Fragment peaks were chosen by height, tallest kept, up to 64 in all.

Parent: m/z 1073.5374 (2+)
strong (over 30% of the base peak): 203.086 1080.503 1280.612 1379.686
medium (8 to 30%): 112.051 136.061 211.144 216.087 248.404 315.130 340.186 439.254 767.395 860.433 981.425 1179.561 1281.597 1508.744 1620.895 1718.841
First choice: LAGDAPLEVTVVDELNS(+79.97)PVK (good, 90%)
Mods: phosphorylation on S17 | Chemical formula: C91H153N22O35P | Precursor mass error: -0.2 ppm | Neutral mass: 2145.060 Da | Residues whose order the peaks leave open: L1-A5, P6-L7, D13-K20
Assignments:
211.144,internal-PL
315.130,internal-AGDA
340.186,internal-PLE
439.254,internal-PLEV
767.395,b8
981.425,y8
1080.503,y9
1179.561,y10
1280.612,y11
1379.686,y12
1508.744,y13
1620.895,y15-H3PO4
1718.841,y15

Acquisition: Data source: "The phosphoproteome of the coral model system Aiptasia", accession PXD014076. Sample origin: Exaiptasia diaphana. Conditions of this sample: material: whole anemones; extract: TiO2 phosphopeptide enrichment after high pH fractionation. Digestion: trypsin. The software merged each recognised isotope cluster into one peak at charge 1.